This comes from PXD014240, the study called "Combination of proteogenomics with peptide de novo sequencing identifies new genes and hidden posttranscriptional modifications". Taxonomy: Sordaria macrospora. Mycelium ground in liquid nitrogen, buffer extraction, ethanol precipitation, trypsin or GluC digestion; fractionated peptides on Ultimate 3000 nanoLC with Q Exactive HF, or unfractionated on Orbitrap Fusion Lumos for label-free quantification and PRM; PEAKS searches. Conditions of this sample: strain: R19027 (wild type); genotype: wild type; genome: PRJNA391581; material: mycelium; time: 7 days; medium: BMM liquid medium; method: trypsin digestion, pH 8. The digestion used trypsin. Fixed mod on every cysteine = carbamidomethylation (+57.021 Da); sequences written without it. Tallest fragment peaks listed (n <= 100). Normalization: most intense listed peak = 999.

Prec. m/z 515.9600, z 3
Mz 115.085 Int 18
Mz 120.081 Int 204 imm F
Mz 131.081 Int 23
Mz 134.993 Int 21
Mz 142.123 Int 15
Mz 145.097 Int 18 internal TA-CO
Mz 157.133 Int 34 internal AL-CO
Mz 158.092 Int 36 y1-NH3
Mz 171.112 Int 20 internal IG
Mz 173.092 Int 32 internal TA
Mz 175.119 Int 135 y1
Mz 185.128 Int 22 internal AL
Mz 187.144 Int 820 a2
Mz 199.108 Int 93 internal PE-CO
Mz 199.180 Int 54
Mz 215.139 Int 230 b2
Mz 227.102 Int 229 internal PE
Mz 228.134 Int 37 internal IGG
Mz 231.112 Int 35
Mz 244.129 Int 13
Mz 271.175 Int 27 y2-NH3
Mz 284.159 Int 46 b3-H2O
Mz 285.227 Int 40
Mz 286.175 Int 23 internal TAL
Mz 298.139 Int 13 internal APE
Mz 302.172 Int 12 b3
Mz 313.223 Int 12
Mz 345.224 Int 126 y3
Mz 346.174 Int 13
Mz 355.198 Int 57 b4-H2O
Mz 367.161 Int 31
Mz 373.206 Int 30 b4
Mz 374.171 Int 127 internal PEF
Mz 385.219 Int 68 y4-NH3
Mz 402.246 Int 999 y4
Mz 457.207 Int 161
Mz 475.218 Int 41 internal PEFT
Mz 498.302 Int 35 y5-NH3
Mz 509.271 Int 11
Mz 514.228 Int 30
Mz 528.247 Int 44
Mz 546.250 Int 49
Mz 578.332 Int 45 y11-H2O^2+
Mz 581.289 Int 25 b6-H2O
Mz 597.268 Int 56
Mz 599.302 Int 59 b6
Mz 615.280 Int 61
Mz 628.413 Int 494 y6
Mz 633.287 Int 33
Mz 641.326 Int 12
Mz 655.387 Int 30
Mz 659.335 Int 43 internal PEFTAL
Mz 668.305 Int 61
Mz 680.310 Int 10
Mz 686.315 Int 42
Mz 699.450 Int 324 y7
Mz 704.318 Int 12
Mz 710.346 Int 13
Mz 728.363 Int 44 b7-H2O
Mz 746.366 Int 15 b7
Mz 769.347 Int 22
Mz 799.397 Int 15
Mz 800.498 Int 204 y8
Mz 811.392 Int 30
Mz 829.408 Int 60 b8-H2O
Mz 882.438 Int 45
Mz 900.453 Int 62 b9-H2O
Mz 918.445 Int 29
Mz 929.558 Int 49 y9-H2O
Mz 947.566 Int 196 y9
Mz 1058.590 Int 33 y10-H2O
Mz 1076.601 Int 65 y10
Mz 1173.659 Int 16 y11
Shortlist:
- TLSAPEFTALIGGLR - almost certain
Calculated mass: 1544.8562 Da; Error: +1.2 ppm; Bonds covered: 11 of 14; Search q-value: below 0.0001; Source protein: Catalase-peroxidase (katG, A0A8S8ZXI8); Species: Sordaria macrospora; Precursor neutral mass: 1544.858 Da; Termini: one end was not made by the enzyme